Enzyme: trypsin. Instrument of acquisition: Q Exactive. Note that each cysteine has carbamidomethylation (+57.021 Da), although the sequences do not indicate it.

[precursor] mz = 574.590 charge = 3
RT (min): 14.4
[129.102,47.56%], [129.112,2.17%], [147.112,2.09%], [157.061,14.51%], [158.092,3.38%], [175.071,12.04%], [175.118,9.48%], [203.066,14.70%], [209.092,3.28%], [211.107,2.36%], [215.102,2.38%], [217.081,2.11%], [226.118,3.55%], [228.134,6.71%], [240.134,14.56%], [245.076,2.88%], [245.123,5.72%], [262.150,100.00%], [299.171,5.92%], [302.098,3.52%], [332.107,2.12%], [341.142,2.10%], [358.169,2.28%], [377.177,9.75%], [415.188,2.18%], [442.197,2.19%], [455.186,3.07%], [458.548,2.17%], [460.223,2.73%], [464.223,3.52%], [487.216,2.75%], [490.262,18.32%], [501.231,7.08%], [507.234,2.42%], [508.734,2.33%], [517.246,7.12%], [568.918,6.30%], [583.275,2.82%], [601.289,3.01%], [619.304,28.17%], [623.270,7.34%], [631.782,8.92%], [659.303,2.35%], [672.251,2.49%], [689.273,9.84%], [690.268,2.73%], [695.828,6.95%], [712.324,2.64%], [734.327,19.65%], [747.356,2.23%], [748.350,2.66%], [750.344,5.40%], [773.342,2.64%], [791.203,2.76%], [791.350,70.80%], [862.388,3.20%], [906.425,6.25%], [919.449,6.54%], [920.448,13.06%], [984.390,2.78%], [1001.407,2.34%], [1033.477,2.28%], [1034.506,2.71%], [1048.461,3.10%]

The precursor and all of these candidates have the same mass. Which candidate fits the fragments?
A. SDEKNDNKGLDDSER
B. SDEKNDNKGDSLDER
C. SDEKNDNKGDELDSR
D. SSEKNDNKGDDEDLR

Answer: C (SDEKNDNKGDELDSR). Ion types: b and y; matched: 12 for A, 13 for B, 16 for C and 2 for D.

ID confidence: 99%
Annotated peaks: 262.15 -> y2; 791.35 -> y7; 619.30 -> y5; 734.33 -> y6; 490.26 -> y4; 203.07 -> b2; 175.07 -> a2; 689.27 -> b6; 377.18 -> y3; 175.12 -> y1; 631.78 -> y11^2+; 623.27 -> y11-NH3^2+; 517.25 -> y9^2+; 695.83 -> y12^2+; 919.45 -> y8; 568.92 -> p-NH3^3+; 245.12 -> y2-NH3; 302.10 -> internal GDE; 464.22 -> y12^3+; 158.09 -> y1-NH3; 601.29 -> y5-H2O; 245.08 -> internal DE; 487.22 -> internal DEKN; 460.22 -> y8^2+; 773.34 -> y7-H2O; 672.25 -> b6-NH3; 507.23 -> y13^3+; 508.73 -> y9-NH3^2+; 358.17 -> internal KND; 1033.48 -> y9; 442.20 -> b4-H2O; 129.11 -> R immonium; 332.11 -> b3; 217.08 -> internal DE-CO